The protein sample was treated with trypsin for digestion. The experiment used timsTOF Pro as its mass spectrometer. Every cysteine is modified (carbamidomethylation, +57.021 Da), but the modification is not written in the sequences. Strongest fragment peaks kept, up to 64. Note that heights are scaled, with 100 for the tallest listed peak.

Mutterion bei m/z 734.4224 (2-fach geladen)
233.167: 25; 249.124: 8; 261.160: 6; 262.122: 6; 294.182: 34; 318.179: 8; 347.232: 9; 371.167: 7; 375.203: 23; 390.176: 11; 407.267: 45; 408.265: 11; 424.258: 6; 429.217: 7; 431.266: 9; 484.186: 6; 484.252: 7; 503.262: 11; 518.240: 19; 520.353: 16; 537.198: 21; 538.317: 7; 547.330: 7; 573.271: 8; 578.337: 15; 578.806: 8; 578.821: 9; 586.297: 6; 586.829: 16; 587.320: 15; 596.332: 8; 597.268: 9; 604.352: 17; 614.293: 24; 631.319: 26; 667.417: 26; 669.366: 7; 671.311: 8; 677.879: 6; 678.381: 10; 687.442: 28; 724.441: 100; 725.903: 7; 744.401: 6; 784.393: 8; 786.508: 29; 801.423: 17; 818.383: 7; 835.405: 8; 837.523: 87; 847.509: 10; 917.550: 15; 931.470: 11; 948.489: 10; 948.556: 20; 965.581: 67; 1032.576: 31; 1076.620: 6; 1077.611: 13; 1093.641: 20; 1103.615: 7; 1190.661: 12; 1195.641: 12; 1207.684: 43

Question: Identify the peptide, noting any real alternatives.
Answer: IFNQQIGFLLFK
Estimated probability: 99%
Competing matches: -

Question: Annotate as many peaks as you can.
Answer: 233.167 -> a2 | 261.160 -> b2 | 294.182 -> y2 | 318.179 -> int(IGF) | 371.167 -> int(NQQ) | 375.203 -> b3 | 390.176 -> int(FNQ) | 407.267 -> y3 | 431.266 -> int(IGFL) | 484.252 -> int(NQQI) | 503.262 -> b4 | 518.240 -> int(FNQQ) | 520.353 -> y4 | 547.330 -> y9++ | 604.352 -> y10++ | 614.293 -> b5-NH3 | 631.319 -> b5 | 667.417 -> y5 | 669.366 -> y11-NH3++ | 677.879 -> y11++ | 724.441 -> y6 | 725.903 -> parent-NH3++ | 744.401 -> b6 | 784.393 -> b7-NH3 | 801.423 -> b7 | 837.523 -> y7 | 931.470 -> b8-NH3 | 948.489 -> b8 | 948.556 -> y8-NH3 | 965.581 -> y8 | 1076.620 -> y9-NH3 | 1093.641 -> y9 | 1190.661 -> y10-NH3 | 1207.684 -> y10

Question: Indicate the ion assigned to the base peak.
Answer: Ion: y6. m/z: 724.441. Corresponds to the last 6 residues (GFLLFK), charge 1+.

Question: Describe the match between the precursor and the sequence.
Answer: The expected m/z is 734.4216, making the error +1.1 ppm.